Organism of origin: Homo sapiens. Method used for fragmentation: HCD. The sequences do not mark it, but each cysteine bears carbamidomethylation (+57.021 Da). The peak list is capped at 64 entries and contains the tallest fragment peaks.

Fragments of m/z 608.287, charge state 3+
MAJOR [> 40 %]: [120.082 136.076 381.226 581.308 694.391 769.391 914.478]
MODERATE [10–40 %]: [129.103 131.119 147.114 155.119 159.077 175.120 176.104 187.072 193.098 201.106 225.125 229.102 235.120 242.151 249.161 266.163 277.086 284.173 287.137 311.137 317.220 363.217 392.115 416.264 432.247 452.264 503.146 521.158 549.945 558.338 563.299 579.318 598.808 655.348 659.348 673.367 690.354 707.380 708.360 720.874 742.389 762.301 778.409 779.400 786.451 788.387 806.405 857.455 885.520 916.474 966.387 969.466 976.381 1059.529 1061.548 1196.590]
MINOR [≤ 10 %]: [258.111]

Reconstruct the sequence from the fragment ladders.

The precursor is at m/z 608.287, its charge is 3+, and its neutral mass is 1821.839 Da.

From the C-terminus, the y series, with water plus one proton (19.018) as its origin:
y1 147.114: +128.096 = K
y2 284.173: +137.059 = H
y3 381.226: +97.053 = P
y4 452.264: +71.038 = A
y5 581.308: +129.044 = E
y6 694.391: +113.083 = L/I
y7 857.455: +163.064 = Y
y8 914.478: +57.023 = G
y9 1061.548: +147.070 = F
Subtracting the last y ion from MH+: 761.30 = residues not identified by this step

b-ion series, N-terminus onward, starting at 1.007 (a proton):
b2 242.151: +241.144 = possibly L/I + Q
b? 762.301: +520.150 = residues not identified by this step
b? 966.387: +204.086 = possibly F + G

These singly charged ions give only part of the sequence: [241.144][520.150]FGYLEAPHK. Mass does not tell L from I, so L stands for either.

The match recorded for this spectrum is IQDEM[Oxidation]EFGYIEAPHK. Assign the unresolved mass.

Gap 241.144 -> IQ (241.143)
Gap 520.150 -> DEM[Oxidation]E (520.148)
The whole peptide comes to 1821.824 Da, against 1821.839 measured.

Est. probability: 0.99
Fragment ions:
  120.082 immonium F
  129.103 y1-H2O
  136.076 immonium Y
  147.114 y1
  225.125 b2-NH3
  235.120 int. PH
  242.151 b2
  266.163 y2-H2O
  277.086 int. EM[Oxidation]
  284.173 y2
  363.217 y3-H2O
  381.226 y3
  392.115 int. DEM[Oxidation]
  452.264 y4
  521.158 int. DEM[Oxidation]E
  563.299 y5-H2O
  581.308 y5
  694.391 y6
  762.301 b6
  857.455 y7
  914.478 y8
  966.387 b8
  1061.548 y9